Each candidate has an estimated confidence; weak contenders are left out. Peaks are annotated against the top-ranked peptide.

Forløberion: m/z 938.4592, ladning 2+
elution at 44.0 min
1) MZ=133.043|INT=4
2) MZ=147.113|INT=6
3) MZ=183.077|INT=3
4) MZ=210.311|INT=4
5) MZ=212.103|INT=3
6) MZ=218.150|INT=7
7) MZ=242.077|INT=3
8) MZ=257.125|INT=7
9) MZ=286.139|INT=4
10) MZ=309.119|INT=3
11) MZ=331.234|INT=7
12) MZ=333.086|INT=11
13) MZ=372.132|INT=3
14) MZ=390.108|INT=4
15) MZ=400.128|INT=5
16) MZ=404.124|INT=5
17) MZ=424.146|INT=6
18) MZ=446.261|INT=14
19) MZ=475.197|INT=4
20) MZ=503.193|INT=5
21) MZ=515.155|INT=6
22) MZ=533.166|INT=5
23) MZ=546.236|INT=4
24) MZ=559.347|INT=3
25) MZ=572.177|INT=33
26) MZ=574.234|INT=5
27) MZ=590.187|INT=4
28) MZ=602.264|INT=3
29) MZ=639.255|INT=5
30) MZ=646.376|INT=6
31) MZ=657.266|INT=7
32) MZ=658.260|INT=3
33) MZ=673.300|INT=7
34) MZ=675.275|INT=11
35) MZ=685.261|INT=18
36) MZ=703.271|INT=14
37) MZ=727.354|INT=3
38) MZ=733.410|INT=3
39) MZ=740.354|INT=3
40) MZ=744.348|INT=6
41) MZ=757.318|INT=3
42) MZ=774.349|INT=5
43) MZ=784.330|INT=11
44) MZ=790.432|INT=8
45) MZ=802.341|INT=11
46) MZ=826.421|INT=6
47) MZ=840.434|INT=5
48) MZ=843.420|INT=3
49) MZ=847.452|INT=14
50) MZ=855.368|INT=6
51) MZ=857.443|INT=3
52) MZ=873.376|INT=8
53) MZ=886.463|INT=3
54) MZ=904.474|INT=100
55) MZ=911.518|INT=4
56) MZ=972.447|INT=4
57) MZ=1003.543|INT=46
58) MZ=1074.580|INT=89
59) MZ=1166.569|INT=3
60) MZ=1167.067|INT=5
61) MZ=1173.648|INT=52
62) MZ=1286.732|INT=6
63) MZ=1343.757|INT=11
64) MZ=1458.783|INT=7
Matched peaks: 147.11 (y1), 218.15 (y2), 331.23 (y3), 446.26 (y4), 559.35 (y5), 646.38 (y6), 733.41 (y7), 790.43 (y8), 847.45 (y9), 904.47 (y10), 1003.54 (y11), 1074.58 (y12), 1173.65 (y13), 1286.73 (y14), 1343.76 (y15), 1458.78 (y16), 533.17 (b5), 590.19 (b6), 703.27 (b7), 802.34 (b8), 873.38 (b9), 972.45 (b10), 886.46 (y10-H2O), 183.08 (b2-H2O), 400.13 (b4-H2O), 515.16 (b5-H2O), 572.18 (b6-H2O), 685.26 (b7-H2O), 784.33 (b8-H2O), 855.37 (b9-H2O), 675.28 (a7), 774.35 (a8), 286.14 (DGL internal), 333.09 (GC[Carbamidomethyl]D internal), 390.11 (GC[Carbamidomethyl]DG internal), 404.12 (AGC[Carbamidomethyl]D internal), 133.04 (imm(C(cam)))
Peptide call: EAGC[Carbamidomethyl]DGLVAVGGGSSIDLAK (confidence 99%)
Formula: C77H130N22O30S
Monoisotopic mass: 1874.9044 Da
Explained intensity: 82%
Neutral mass: 1874.904 Da
Order not shown by the fragments: E1-C4

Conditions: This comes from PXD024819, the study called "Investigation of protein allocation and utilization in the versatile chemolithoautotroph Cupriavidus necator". Sample from Cupriavidus necator H16. Experimental condition: strain: H16 (DSM 428); genome: GCA_000009285.2; material: whole cells; setting: chemostat steady state; medium: minimal medium, ammonium limitation (fructose carbon source); dilution rate: 0.25 per hour. The protease here was trypsin. Data were collected with HCD fragmentation on Q Exactive HF.